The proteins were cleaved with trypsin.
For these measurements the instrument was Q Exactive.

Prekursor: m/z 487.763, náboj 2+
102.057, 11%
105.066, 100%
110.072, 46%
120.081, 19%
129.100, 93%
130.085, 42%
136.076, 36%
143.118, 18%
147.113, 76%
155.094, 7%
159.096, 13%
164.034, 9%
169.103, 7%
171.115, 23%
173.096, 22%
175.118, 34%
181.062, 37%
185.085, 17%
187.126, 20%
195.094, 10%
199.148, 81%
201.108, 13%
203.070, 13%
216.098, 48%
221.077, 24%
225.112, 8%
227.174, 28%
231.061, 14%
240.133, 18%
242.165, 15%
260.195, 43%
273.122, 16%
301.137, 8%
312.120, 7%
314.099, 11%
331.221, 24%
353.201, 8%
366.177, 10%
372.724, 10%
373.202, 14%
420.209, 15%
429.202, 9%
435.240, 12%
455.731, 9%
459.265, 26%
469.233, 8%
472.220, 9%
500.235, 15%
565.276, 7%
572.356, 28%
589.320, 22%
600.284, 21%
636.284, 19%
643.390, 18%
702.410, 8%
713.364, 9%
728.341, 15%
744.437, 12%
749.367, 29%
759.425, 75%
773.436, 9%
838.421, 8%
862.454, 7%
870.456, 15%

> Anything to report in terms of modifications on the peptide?
No, none to report.

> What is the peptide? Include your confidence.
- SQGIEEALK: 95%

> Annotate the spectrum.
147.113	y1
260.195	y2
589.320	y5
702.410	y6
759.425	y7
216.098	b2
273.122	b3
130.085	y1-NH3
870.456	y8-NH3
435.240	y8-H2O^2

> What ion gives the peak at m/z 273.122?
The ion b3 accounts for m/z 273.122: the first 3 residues (SQG), charge 1+.

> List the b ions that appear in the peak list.
b2 and b3.